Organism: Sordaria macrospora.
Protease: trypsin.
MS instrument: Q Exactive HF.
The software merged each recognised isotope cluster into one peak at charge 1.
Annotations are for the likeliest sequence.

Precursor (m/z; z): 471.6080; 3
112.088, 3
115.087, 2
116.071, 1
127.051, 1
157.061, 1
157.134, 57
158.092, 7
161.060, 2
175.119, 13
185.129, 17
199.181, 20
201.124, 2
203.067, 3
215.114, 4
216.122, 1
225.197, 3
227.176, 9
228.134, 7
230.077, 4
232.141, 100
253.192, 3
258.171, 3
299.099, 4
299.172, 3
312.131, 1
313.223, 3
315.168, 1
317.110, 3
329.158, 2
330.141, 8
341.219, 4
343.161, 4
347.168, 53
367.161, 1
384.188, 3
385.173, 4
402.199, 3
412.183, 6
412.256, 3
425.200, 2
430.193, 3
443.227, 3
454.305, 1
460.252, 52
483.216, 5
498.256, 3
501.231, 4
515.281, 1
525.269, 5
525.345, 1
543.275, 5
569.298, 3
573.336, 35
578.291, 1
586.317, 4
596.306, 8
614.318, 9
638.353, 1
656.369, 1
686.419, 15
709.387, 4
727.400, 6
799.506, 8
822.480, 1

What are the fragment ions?
112.09 is imm(R-NH3), 157.13 is a2, 158.09 is y1-NH3, 175.12 is y1, 185.13 is b2, 199.18 is int(LL-CO), 201.12 is int(LS), 203.07 is int(SD), 215.11 is y2-NH3, 227.18 is int(LL), 228.13 is int(GGL), 230.08 is int(DGG), 232.14 is y2, 317.11 is int(SDGG), 329.16 is y3-H2O, 330.14 is y3-NH3, 341.22 is int(GGLL), 343.16 is int(DGGL), 347.17 is y3, 443.23 is y4-NH3, 460.25 is y4, 483.22 is b6-H2O, 501.23 is b6, 573.34 is y5, 586.32 is a7, 596.31 is b7-H2O, 614.32 is b7, 686.42 is y6, 709.39 is b8-H2O, 727.40 is b8, 799.51 is y7, 822.48 is b9-H2O

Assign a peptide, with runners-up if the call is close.
ALSDGGLLILLN[Deamidated]GR (confidence 99%)

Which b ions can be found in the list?
b2, b6, b7 and b8.

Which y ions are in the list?
y1, y2, y3, y4, y5, y6 and y7.